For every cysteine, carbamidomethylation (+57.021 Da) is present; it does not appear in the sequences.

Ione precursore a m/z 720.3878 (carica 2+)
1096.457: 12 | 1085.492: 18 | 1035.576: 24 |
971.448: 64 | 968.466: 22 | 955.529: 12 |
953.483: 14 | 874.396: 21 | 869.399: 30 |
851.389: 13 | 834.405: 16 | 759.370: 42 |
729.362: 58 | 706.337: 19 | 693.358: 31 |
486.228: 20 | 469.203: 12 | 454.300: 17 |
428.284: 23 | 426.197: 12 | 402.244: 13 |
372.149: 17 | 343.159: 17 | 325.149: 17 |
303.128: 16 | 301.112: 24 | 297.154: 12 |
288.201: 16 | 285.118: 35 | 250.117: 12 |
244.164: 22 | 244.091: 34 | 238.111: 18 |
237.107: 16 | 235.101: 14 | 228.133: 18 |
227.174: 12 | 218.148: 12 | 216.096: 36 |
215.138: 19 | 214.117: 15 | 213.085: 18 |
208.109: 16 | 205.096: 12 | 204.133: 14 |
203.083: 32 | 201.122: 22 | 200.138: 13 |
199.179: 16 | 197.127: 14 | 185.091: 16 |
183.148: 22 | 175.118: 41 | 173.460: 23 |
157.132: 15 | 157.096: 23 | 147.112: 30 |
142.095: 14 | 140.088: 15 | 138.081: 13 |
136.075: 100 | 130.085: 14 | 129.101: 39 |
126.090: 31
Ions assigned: 147.112 y1 +K, 729.362 y6, 955.529 y8 +LL, 244.091 b2 +NE, 301.112 b3 +G, 372.149 b4 +A, 129.101 y1-H2O, 130.085 y1-NH3, 216.096 a2
Top hit: NEGALLLPHFNSK (very high, 99%)
Mods: none
Chemical formula: C65H102N18O19
Calculated monoisotopic mass: 1438.7569 Da
Error: +2.9 ppm
Cleavages seen: 6 of 12
Neutral mass: 1438.761 Da
Cleavage: one end was not made by the enzyme
Order not shown by the fragments: N1-E2, P8-S12

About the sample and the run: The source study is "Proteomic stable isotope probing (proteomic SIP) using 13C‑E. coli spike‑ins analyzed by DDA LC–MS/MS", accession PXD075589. The protein sample was treated with trypsin for digestion. Spectra were recorded on Orbitrap Fusion using HCD fragmentation.